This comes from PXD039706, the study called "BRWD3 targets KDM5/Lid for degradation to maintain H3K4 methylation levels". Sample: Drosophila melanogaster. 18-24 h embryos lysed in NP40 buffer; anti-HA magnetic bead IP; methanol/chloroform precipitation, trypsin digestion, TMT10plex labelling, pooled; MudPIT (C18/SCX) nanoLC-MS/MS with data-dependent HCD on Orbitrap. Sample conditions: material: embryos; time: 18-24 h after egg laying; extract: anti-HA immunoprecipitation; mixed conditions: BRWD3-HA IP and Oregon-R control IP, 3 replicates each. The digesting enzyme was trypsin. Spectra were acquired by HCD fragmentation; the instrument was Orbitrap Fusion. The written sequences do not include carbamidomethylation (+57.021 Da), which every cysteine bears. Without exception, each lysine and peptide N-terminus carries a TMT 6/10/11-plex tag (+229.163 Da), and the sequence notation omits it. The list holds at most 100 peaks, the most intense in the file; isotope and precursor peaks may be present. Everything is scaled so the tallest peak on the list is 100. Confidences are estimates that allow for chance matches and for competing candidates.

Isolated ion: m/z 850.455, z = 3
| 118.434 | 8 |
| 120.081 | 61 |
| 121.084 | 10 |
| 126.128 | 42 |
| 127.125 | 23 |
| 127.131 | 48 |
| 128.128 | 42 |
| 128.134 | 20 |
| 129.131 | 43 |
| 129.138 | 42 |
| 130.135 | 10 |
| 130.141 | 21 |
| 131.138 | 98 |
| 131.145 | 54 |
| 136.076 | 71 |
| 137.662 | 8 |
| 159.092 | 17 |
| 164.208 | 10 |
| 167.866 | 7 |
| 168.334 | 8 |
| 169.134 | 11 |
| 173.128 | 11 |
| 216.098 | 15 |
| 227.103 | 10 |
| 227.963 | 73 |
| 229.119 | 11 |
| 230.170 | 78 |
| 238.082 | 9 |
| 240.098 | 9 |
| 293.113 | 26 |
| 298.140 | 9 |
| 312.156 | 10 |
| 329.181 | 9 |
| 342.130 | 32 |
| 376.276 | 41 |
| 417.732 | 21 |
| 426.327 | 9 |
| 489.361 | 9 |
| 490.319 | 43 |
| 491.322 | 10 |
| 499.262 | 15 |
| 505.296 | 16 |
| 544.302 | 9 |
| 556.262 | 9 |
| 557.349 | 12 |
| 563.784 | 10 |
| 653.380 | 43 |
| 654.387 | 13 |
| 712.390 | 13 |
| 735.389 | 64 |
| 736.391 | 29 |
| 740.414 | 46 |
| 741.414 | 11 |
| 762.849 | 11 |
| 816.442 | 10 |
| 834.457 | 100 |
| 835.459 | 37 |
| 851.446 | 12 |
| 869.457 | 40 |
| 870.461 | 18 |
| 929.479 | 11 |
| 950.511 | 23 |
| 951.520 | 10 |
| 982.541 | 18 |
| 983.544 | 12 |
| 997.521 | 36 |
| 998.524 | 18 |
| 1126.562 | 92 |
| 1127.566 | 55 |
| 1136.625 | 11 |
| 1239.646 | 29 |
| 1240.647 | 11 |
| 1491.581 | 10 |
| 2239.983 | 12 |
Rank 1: FQTEVYELLSQIESYNK
Estimated confidence: 0.99
Also possible: none close
Molecular formula: C111[13C]8H183N23[15N]2O36
Theoretical neutral mass: 2548.3467 Da
Share of listed intensity explained: 78%
Protein: Paramyosin, long form (Prm, P35415)
Location: 153-169
Neutral mass: 2548.343 Da
Peaks accounted for:
imm(F) 120.08
imm(F) iso1 121.08
reporter 126.13
reporter 127.13
reporter 127.13
reporter 128.13
reporter 128.13
reporter 129.13
reporter 129.14
reporter 130.14
reporter 130.14
reporter 131.14
reporter 131.15
imm(Y) 136.08
int(SQ) 216.10
int(EV) 229.12
tag ion 230.17
int(YE) 293.11
int(LSQ) 329.18
y(1)+ 376.28
y(2)+ 490.32
y(2)+ iso1 491.32
b(2)+ 505.30
y(3)+ 653.38
y(3)+ iso1 654.39
b(4)+ 735.39
b(4)+ iso1 736.39
y(4)+ 740.41
y(4)+ iso1 741.41
b(5)-H2O+ 816.44
b(5)+ 834.46
b(5)+ iso1 835.46
y(5)+ 869.46
y(5)+ iso1 870.46
y(6)+ 982.54
y(6)+ iso1 983.54
b(6)+ 997.52
b(6)+ iso1 998.52
b(7)+ 1126.56
b(7)+ iso1 1127.57
b(8)+ 1239.65
b(8)+ iso1 1240.65